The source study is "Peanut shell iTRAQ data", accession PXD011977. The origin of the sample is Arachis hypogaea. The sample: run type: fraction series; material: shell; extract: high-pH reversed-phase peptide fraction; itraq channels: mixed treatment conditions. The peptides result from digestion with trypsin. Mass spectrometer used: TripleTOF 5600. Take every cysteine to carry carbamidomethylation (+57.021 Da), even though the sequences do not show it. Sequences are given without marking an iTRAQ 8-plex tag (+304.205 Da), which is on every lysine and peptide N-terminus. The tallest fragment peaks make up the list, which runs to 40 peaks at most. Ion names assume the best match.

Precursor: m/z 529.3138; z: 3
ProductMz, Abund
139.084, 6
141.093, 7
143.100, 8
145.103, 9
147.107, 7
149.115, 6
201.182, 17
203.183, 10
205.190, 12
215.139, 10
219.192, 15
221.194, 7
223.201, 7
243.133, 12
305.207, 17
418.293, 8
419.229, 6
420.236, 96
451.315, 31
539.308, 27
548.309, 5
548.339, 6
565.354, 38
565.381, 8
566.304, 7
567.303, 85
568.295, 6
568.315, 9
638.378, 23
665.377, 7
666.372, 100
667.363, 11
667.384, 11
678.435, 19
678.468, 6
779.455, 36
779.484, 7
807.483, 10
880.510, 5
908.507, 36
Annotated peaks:
int. LE-CO 215.139
int. LE 243.133
b1 420.236
y1 451.315
a2 539.308
y2 565.354
b2 567.303
a3 638.378
b3 666.372
y3 678.435
b4 779.455
y4 807.483
b5 908.507
Hits:
#1 DFVLELNK | 99%
Elemental formula: C59[13C]14H120N16[15N]2O20 | Mass error: -8.9 ppm | Bonds covered: 7 of 7